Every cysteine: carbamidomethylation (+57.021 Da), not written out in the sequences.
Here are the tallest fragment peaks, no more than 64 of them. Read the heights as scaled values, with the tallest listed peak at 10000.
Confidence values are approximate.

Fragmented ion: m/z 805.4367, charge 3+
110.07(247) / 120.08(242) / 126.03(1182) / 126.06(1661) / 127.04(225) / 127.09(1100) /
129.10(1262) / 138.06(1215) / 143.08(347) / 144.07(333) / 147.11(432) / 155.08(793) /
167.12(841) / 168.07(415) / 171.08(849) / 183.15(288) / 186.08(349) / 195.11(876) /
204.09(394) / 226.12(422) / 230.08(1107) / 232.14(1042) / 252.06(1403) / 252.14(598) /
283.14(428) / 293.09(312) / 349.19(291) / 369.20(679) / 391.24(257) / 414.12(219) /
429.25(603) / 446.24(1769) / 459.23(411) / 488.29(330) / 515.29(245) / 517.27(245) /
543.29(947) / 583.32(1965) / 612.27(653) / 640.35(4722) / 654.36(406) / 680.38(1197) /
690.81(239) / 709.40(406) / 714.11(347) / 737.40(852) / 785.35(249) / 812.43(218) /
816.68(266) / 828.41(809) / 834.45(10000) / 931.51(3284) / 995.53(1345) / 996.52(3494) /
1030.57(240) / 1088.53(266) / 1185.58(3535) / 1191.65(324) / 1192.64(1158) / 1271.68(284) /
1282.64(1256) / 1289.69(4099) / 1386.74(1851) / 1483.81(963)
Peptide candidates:
1. PPPPPPPPGPPPPPVPSGPPGNN(deam)KK (25%)
2. PPPPPPPPGPPPPPVPSGPPGN(deam)NKK (20%)
Same sequence; the site is what is uncertain.
Neutral mass: 2413.288 Da
Annotated peaks under the best match: internal-PG-CO = 127.09 | y1-H2O = 129.10 | y1 = 147.11 | internal-PG = 155.08 | a2 = 167.12 | b2 = 195.11 | internal-NN(deam) = 230.08 | internal-PPG = 252.14 | internal-PPPG = 349.19 | internal-PPPV = 391.24 | internal-PPPPG = 446.24 | internal-PPPPV = 488.29 | internal-PPPPPG = 543.29 | b6 = 583.32 | b7 = 680.38 | y8 = 812.43 | b9 = 834.45 | b10 = 931.51 | y10 = 996.52 | y12 = 1192.64 | y13-H2O = 1271.68 | y13 = 1289.69 | y14 = 1386.74 | y15 = 1483.81

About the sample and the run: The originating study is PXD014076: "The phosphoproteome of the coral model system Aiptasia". Sample species: Exaiptasia diaphana. Sample details: material: whole anemones; extract: TiO2 phosphopeptide enrichment after high pH fractionation. Protease: trypsin. The peak lists were processed by MaxQuant, which moves fragments of known charge to their 1+ m/z.